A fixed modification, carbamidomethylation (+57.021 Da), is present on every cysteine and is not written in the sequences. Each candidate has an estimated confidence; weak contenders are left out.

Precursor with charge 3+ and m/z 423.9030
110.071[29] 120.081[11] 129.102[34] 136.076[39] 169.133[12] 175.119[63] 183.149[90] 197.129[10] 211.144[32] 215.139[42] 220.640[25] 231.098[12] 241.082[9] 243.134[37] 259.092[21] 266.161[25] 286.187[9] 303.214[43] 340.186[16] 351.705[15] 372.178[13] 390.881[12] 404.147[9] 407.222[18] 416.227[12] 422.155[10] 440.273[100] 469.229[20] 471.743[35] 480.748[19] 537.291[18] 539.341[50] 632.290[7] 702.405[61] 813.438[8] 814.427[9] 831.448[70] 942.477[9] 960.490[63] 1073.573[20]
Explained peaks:
175.119	y(1)
303.214	y(2)
440.273	y(3)
220.640	y(3)++
539.341	y(4)
702.405	y(5)
351.705	y(5)++
831.448	y(6)
416.227	y(6)++
960.490	y(7)
480.748	y(7)++
1073.573	y(8)
537.291	y(8)++
390.881	y(9)+++
197.129	b(2)
286.187	y(2)-NH3
813.438	y(6)-H2O
814.427	y(6)-NH3
407.222	y(6)-H2O++
942.477	y(7)-H2O
471.743	y(7)-H2O++
169.133	a(2)
183.149	int PL-CO
211.144	int PL
215.139	int LE-CO
231.098	int EE-CO
241.082	int EE-H2O
243.134	int LE
259.092	int EE
266.161	int HK
340.186	int PLE
372.178	int LEE
404.147	int EEY-H2O
422.155	int EEY
469.229	int PLEE
632.290	int PLEEY
110.071	imm. H
136.076	imm. Y
Top candidate: VPLEEYVHKR (very high, 99%)
Modified residues: none | Monoisotopic mass: 1268.6877 Da | Intensity explained: 96% | Bonds covered: 9 of 9 | Residues whose order the peaks leave open: none

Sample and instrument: Experimental condition: run type: standard. The experiment used HCD for fragmentation. These are synthetic peptides, not a digest.